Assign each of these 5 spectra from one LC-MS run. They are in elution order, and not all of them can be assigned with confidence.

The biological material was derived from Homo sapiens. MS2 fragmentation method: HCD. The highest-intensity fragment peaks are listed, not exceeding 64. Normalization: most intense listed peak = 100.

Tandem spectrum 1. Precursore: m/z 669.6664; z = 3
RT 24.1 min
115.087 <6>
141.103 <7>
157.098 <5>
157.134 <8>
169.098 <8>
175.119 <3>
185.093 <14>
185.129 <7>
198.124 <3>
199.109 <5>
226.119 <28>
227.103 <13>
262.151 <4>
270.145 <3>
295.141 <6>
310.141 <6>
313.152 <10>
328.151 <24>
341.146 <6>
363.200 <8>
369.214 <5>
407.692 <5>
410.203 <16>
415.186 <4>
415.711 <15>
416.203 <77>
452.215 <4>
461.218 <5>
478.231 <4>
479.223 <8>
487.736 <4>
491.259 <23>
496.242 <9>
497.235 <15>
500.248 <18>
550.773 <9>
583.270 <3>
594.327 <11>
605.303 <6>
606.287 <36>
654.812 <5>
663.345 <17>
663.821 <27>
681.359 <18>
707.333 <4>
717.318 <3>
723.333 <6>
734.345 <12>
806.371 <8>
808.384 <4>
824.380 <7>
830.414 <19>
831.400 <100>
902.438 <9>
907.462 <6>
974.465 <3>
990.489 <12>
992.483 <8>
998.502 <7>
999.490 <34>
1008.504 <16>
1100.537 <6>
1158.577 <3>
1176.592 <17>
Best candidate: LAPSPQSPETPAPQN(deam)QTSR, 60%; alternatively LAPSPQSPETPAPQ(deam)NQTSR, 35%
The site of the modification is ambiguous.
Assigned peaks under the best match: internal-AP-CO at 141.103, internal-PS-CO at 157.098, a2 at 157.134, internal-AP at 169.098, y1 at 175.119, internal-PS at 185.093, b2 at 185.129, internal-PQ-CO at 198.124, internal-TP at 199.109, internal-PQ at 226.119, internal-PE at 227.103, y2 at 262.151, internal-TPA at 270.145, internal-SPQ-H2O at 295.141, internal-PET-H2O at 310.141, internal-SPQ at 313.152, internal-PET at 328.151, internal-PQN(deam) at 341.146, y3 at 363.200, b4 at 369.214, y7-NH3++ at 407.692, internal-PSPQ at 410.203, internal-SPET at 415.186, y7++ at 416.203, y4 at 491.259, internal-PETPA at 496.242, internal-PSPQS at 497.235, y9++ at 500.248, y10++ at 550.773, b6 at 594.327, y5 at 606.287, y12-H2O++ at 654.812, b7-H2O at 663.345, y12++ at 663.821, b7 at 681.359, y13++ at 707.333, y6-NH3 at 717.318, y6 at 734.345, y7 at 831.400, y8 at 902.438, b9 at 907.462, b10-H2O at 990.489, y9 at 999.490, b10 at 1008.504, y10 at 1100.537, b12-H2O at 1158.577, b12 at 1176.592

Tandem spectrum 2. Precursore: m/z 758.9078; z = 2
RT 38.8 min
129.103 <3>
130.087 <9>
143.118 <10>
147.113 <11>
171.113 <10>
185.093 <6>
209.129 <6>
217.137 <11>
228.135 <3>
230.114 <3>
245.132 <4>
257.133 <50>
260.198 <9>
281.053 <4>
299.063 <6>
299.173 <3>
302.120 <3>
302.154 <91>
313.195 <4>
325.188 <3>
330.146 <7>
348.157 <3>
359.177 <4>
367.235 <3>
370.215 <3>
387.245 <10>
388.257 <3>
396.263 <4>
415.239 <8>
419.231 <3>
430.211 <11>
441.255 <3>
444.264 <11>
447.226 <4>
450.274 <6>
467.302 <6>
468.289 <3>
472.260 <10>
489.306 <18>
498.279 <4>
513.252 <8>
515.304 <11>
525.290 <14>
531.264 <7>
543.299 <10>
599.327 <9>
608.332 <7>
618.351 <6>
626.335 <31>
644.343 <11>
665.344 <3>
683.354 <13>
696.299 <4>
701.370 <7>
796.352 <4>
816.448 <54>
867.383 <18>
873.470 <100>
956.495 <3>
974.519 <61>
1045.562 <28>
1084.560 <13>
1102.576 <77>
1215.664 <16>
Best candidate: GLMLGATGPTETQIK, 99%
Bond coverage: 12 of 14
Assigned peaks: y1-H2O at 129.103, y1-NH3 at 130.087, a2 at 143.118, y1 at 147.113, b2 at 171.113, internal-LM-CO at 217.137, internal-TQ at 230.114, internal-LM at 245.132, y2 at 260.198, b3 at 302.154, a4 at 387.245, y3 at 388.257, b4 at 415.239, a5 at 444.264, b5 at 472.260, y4 at 489.306, a6 at 515.304, b6-H2O at 525.290, b6 at 543.299, y12-H2O++ at 599.327, y12++ at 608.332, y5 at 618.351, b7-H2O at 626.335, b7 at 644.343, y13-NH3++ at 665.344, b8-H2O at 683.354, b8 at 701.370, y7 at 816.448, y8 at 873.470, y9 at 974.519, y10 at 1045.562, y11-H2O at 1084.560, y11 at 1102.576, y12 at 1215.664

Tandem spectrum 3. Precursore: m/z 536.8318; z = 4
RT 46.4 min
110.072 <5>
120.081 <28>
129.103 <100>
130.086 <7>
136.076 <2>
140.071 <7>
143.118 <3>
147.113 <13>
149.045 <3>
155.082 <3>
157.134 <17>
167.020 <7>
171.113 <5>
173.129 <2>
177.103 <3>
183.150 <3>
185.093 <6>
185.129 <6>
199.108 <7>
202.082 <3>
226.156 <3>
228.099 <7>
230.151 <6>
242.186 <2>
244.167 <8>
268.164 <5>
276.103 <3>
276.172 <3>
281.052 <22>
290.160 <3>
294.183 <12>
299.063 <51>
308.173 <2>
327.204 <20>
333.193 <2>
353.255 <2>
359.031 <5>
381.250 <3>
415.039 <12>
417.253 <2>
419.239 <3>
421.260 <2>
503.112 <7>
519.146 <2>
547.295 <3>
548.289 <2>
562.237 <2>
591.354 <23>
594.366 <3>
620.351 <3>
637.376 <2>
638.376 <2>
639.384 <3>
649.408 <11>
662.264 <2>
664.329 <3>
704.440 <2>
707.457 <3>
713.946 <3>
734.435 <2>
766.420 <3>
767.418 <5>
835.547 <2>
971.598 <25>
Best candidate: (carb)-LHLQALKPTKPGLLPSLFK, 90%
Bond coverage: 6 of 18
Assigned peaks: imm. H at 110.072, imm. F at 120.081, a1 at 129.103, y1-NH3 at 130.086, internal-GL-CO at 143.118, y1 at 147.113, internal-PG at 155.082, internal-AL-CO at 157.134, internal-GL at 171.113, internal-PS at 185.093, internal-AL at 185.129, internal-PT at 199.108, internal-KP at 226.156, internal-TK at 230.151, internal-LK at 242.186, y2-H2O at 276.172, y2 at 294.183, internal-KPT at 327.204, internal-PGLL at 381.250, y5 at 591.354, internal-PTKPGL at 594.366, y12++ at 649.408, y6 at 704.440, y9 at 971.598

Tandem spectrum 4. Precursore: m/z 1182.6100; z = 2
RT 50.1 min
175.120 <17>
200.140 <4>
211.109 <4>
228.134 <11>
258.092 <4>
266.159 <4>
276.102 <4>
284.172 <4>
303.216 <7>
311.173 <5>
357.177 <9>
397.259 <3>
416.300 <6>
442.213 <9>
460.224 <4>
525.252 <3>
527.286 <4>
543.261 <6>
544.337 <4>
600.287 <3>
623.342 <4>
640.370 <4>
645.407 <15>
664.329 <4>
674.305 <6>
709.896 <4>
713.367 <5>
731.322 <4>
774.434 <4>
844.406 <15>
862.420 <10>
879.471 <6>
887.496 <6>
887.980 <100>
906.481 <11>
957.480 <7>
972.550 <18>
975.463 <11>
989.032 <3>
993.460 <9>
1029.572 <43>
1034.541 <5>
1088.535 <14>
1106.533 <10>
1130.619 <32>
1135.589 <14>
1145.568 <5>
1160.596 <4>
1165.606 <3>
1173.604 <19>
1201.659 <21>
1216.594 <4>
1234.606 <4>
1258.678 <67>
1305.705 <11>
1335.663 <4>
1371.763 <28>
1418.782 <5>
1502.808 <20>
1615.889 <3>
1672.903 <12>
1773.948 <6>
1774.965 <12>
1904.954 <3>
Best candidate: GMSLAMTGLMLGATGPTETQIKR, 99%
Bond coverage: 16 of 22
Assigned peaks: y1 at 175.120, b3-H2O at 258.092, b3 at 276.102, y2 at 303.216, internal-TGPT at 357.177, y3 at 416.300, b5-H2O at 442.213, b5 at 460.224, y5 at 645.407, b7-H2O at 674.305, b8-H2O at 731.322, b9-H2O at 844.406, b9 at 862.420, y8 at 972.550, b10 at 993.460, y9 at 1029.572, b11-H2O at 1088.535, y10 at 1130.619, parent-H2O++ at 1173.604, y11 at 1201.659, b13-H2O at 1216.594, b13 at 1234.606, y12 at 1258.678, b14 at 1335.663, y13 at 1371.763, y14 at 1502.808, y15 at 1615.889, y16 at 1672.903, y17 at 1773.948, y17 isotope at 1774.965

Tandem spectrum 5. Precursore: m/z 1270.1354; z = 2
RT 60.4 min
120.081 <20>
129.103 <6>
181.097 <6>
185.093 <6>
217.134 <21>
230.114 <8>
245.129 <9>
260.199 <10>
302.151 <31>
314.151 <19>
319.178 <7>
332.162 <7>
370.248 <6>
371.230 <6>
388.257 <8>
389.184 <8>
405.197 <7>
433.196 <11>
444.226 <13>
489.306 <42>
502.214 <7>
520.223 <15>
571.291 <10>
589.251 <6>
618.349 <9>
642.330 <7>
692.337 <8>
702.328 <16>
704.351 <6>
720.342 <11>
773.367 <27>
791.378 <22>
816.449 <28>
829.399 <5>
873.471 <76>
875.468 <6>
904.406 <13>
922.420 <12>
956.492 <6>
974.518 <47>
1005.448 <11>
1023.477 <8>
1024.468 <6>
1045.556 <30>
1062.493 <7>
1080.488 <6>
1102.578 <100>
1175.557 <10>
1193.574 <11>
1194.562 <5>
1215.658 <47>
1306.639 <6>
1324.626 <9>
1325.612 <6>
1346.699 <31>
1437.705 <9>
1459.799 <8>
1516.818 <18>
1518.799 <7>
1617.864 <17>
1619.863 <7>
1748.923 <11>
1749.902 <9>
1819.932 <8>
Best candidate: SPFGMSLAMTGLMLGATGPTETQIK, 99%
Bond coverage: 20 of 24
Assigned peaks: imm. F at 120.081, y1-H2O at 129.103, b2 at 185.093, internal-PF-CO at 217.134, internal-TQ at 230.114, internal-PF at 245.129, y2 at 260.199, internal-PFG at 302.151, b3-H2O at 314.151, b3 at 332.162, y3-H2O at 370.248, y3-NH3 at 371.230, y3 at 388.257, b4 at 389.184, y4 at 489.306, b5-H2O at 502.214, b5 at 520.223, b6-H2O at 589.251, y5 at 618.349, b7-H2O at 702.328, b7 at 720.342, b8-H2O at 773.367, b8 at 791.378, y7 at 816.449, y8 at 873.471, b9-H2O at 904.406, b9 at 922.420, y9 at 974.518, b10-H2O at 1005.448, b10 at 1023.477, y10 at 1045.556, b11 at 1080.488, y11 at 1102.578, b12-H2O at 1175.557, b12 at 1193.574, y12 at 1215.658, b13 at 1324.626, y13 at 1346.699, b14 at 1437.705, y14 at 1459.799, y15 at 1516.818, y16 at 1617.864, y18 at 1819.932